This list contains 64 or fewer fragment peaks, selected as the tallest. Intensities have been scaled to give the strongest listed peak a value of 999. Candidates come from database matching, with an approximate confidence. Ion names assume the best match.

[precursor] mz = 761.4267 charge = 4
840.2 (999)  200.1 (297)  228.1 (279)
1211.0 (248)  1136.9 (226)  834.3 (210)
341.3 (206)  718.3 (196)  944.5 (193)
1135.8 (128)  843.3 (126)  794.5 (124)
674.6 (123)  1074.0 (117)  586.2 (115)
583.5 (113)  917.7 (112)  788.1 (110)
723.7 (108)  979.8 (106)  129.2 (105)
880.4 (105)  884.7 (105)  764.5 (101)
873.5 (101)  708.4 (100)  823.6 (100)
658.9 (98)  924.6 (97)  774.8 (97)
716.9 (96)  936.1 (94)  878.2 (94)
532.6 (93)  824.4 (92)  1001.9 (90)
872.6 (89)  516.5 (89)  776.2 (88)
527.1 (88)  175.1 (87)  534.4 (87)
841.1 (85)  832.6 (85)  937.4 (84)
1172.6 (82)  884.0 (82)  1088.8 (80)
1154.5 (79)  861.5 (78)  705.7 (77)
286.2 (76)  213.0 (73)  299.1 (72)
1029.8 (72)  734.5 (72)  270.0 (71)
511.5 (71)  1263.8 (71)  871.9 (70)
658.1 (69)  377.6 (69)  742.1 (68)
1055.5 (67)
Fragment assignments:
175.1: y1+ +R
1135.8: y10+
516.5: y14+++
823.6: y15++ +V
944.5: y17++ +QL
979.8: y18++ +A
1074.0: y20++ +ST
1211.0: y22++ +NC[Carbamidomethyl]
840.2: y23+++ +P
878.2: y24+++ +N
228.1: b2+ +NI
341.3: b3+ +I
286.2: y2-NH3+
200.1: a2+
880.4: y16++ or b8-NH3+
Plausible peptides:
- NIIANPNC[Carbamidomethyl]STAQLVVALKPLHEAATIKR (confidence 99%)
Mods: carbamidomethylation on C8; Chemical formula: C133H228N40O39S; Calculated mass: 3041.6808 Da; Precursor error: -1.0 ppm; Matched intensity: 40%; Bond coverage: 12 of 27; Neutral mass: 3041.678 Da; Residues whose order the peaks leave open: N1-I2, N7-C8, S9-T10, Q12-L13, V15-K18, P19-K27

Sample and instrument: Sample species: Methylorubrum extorquens PA1. Sample details: strain: PA1; material: bacterial cells. Proteins were subjected to digestion with trypsin. Instrument and fragmentation method: Orbitrap Fusion, HCD. Expect fragment mass errors of up to 0.5 m/z.